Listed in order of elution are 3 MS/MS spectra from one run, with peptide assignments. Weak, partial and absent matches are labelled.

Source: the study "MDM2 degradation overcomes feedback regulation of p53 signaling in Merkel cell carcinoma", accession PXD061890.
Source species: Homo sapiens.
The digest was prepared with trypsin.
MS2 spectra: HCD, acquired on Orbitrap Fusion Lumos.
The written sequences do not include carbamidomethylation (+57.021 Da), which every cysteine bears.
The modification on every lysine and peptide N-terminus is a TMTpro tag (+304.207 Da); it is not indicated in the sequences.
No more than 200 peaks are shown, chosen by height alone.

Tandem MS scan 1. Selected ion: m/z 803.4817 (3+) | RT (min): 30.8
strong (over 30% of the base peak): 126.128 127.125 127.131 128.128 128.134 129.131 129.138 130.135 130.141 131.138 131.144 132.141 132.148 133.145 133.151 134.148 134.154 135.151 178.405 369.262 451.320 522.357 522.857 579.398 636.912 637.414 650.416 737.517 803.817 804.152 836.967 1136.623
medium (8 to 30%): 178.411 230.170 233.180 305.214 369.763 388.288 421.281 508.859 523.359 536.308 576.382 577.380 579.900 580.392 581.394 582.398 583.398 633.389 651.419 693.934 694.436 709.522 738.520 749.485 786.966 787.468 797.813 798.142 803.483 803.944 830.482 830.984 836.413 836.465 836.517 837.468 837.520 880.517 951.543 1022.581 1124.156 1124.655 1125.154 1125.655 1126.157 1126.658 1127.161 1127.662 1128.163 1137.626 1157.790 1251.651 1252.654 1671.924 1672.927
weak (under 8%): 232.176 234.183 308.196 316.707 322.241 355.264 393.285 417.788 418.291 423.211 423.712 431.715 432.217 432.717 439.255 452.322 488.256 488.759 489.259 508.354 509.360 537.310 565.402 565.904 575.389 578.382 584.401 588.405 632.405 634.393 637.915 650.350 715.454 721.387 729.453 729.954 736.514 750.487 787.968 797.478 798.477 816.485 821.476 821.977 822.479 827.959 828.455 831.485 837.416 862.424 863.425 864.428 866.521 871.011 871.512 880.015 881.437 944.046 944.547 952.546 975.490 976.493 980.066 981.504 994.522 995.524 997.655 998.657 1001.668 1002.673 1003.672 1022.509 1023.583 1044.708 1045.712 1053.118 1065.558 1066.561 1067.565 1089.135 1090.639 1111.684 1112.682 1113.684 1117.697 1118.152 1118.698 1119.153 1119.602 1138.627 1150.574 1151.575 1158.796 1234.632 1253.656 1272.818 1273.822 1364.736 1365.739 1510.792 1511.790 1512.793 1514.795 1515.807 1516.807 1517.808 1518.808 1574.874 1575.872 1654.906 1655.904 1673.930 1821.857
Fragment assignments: 451.320 = y1, 522.357 = y2, 650.416 = y3, 749.485 = y4, 836.517 = y5, 951.543 = y6, 1022.581 = y7, 1136.623 = y8, 1251.651 = y9, 1364.736 = y10, 1574.874 = y12, 1671.924 = y13, 836.465 = y13++, 737.517 = b1, 369.262 = b1++, 417.788 = b2++, 1044.708 = b4, 1157.790 = b5, 579.398 = b5++, 1272.818 = b6, 636.912 = b6++, 693.934 = b7++, 729.453 = b8++, 786.966 = b9++, 830.482 = b10++, 880.015 = b11++, 944.046 = b12++, 632.405 = y3-H2O, 633.389 = y3-NH3, 1119.602 = y8-NH3, 1234.632 = y9-NH3, 1654.906 = y13-NH3, 827.959 = y13-NH3++, 821.476 = b10-H2O++, 871.011 = b11-H2O++, 709.522 = a1, 797.478 = precursor-H2O+++, 797.813 = precursor-NH3+++, 803.483 = precursor+++, 308.196 = internal-PPL, 421.281 = internal-PPLL, 439.255 = internal-PLLN[+0.9840], 536.308 = internal-PPLLN[+0.9840], 650.350 = internal-PPLLN[+0.9840]N, 305.214 = tag ion, 126.128 = reporter ion, 127.125 = reporter ion, 127.131 = reporter ion, 128.128 = reporter ion, 128.134 = reporter ion, 129.131 = reporter ion, 129.138 = reporter ion, 130.135 = reporter ion, 130.141 = reporter ion, 131.138 = reporter ion, 131.144 = reporter ion, 132.141 = reporter ion, 132.148 = reporter ion, 133.145 = reporter ion, 133.151 = reporter ion, 134.148 = reporter ion, 134.154 = reporter ion, 135.151 = reporter ion, 369.763 = b1++ 13C, 418.291 = b2++ 13C, 452.322 = y1 13C, 523.359 = y2 13C, 537.310 = internal-PPLLN[+0.9840] 13C, 579.900 = b5++ 13C, 634.393 = y3-NH3 13C, 637.414 = b6++ 13C, 637.915 = b6++ 13C2, 651.419 = y3 13C, 694.436 = b7++ 13C, 729.954 = b8++ 13C, 738.520 = b1 13C, 750.487 = y4 13C, 787.468 = b9++ 13C, 787.968 = b9++ 13C2, 798.142 = precursor-NH3+++ 13C, 798.477 = precursor-NH3+++ 13C2, 821.977 = b10-H2O++ 13C, 822.479 = b10-H2O++ 13C2, 828.455 = y13-NH3++ 13C, 830.984 = b10++ 13C, 831.485 = b10++ 13C2, 836.967 = y13++ 13C, 837.468 = y13++ 13C2, 871.512 = b11-H2O++ 13C, 944.547 = b12++ 13C, 952.546 = y6 13C, 1023.583 = y7 13C, 1045.712 = b4 13C, 1137.626 = y8 13C, 1138.627 = y8 13C2, 1158.796 = b5 13C, 1252.654 = y9 13C, 1253.656 = y9 13C2, 1273.822 = b6 13C, 1365.739 = y10 13C, 1575.872 = y12 13C, 1655.904 = y13-NH3 13C, 1672.927 = y13 13C, 1673.930 = y13 13C2
Leading candidate: KPPLLN[+0.9840]NADSVQAK (confidence 99%)

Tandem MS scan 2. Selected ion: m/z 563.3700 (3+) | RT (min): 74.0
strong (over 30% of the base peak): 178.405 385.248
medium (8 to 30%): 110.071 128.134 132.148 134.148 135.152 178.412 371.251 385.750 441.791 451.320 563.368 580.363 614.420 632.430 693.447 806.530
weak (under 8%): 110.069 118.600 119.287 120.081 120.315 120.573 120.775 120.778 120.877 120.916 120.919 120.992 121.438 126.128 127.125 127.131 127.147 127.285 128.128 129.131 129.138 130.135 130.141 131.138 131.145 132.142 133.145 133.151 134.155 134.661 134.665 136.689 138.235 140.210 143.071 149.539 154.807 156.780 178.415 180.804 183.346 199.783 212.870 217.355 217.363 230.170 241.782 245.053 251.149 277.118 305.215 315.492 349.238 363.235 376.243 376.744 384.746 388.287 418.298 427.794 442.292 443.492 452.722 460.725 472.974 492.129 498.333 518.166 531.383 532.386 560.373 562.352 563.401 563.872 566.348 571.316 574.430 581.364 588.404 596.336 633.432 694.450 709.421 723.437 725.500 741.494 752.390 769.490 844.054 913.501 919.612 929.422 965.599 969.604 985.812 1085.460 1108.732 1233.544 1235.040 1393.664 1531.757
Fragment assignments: 451.320 = y1, 580.363 = y2, 693.447 = y3, 806.530 = y4, 919.612 = y5, 418.298 = b1, 531.383 = b2, 632.430 = b3, 769.490 = b4, 385.248 = b4++, 441.791 = b5++, 498.333 = b6++, 1108.732 = b7, 562.352 = y2-H2O, 614.420 = b3-H2O, 376.243 = b4-H2O++, 741.494 = a4, 563.368 = precursor+++, 251.149 = internal-HL, 110.071 = H immonium, 305.215 = tag ion, 126.128 = reporter ion, 127.125 = reporter ion, 127.131 = reporter ion, 128.128 = reporter ion, 128.134 = reporter ion, 129.131 = reporter ion, 129.138 = reporter ion, 130.135 = reporter ion, 130.141 = reporter ion, 131.138 = reporter ion, 131.145 = reporter ion, 132.142 = reporter ion, 132.148 = reporter ion, 133.145 = reporter ion, 133.151 = reporter ion, 134.148 = reporter ion, 134.155 = reporter ion, 135.152 = reporter ion, 376.744 = b4-H2O++ 13C, 385.750 = b4++ 13C, 442.292 = b5++ 13C, 532.386 = b2 13C, 581.364 = y2 13C, 633.432 = b3 13C, 694.450 = y3 13C
Leading candidate: LLTHLLLEK (confidence 99%)

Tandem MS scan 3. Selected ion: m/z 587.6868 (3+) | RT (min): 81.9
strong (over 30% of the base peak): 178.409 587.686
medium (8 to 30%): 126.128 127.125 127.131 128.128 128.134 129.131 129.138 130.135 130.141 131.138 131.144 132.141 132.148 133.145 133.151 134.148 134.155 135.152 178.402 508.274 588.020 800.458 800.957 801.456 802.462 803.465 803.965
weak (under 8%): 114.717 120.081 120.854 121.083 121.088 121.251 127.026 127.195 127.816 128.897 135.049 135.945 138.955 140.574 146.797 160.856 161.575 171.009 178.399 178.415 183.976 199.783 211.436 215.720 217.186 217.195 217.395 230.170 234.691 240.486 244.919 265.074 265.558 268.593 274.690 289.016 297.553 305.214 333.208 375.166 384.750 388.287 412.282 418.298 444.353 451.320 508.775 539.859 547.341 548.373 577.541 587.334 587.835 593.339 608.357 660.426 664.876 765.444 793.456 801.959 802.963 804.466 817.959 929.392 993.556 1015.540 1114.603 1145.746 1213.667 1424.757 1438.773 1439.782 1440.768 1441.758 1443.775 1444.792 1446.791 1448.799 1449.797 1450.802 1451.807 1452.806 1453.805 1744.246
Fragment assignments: 451.320 = y1, 548.373 = y2, 274.690 = y2++, 418.298 = b1, 547.341 = b2, 660.426 = b3, 1015.540 = b6, 1114.603 = b7, 1213.667 = b8, 587.686 = precursor+++, 120.081 = F immonium, 305.214 = tag ion, 126.128 = reporter ion, 127.125 = reporter ion, 127.131 = reporter ion, 128.128 = reporter ion, 128.134 = reporter ion, 129.131 = reporter ion, 129.138 = reporter ion, 130.135 = reporter ion, 130.141 = reporter ion, 131.138 = reporter ion, 131.144 = reporter ion, 132.141 = reporter ion, 132.148 = reporter ion, 133.145 = reporter ion, 133.151 = reporter ion, 134.148 = reporter ion, 134.155 = reporter ion, 135.152 = reporter ion, 588.020 = precursor+++ 13C
Leading candidate: IELFADVVPK with a sodium ion in place of a proton (+21.982 Da); the site is not settled (confidence 40%)